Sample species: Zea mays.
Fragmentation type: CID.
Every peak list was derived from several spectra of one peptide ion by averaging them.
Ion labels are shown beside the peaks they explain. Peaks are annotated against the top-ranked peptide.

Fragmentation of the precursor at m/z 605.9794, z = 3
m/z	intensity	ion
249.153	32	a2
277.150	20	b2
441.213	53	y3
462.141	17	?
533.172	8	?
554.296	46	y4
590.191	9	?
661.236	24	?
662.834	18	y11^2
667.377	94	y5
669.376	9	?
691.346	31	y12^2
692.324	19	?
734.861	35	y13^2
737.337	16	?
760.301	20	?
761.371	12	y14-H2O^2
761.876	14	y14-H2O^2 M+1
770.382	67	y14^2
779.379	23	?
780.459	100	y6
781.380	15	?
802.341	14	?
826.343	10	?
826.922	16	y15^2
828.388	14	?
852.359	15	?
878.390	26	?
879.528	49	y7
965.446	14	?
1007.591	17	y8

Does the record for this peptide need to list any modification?
No, none to report.

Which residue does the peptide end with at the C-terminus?
R, arginine.

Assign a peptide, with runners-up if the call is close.
YLASGSDDQVILIHER (almost certain)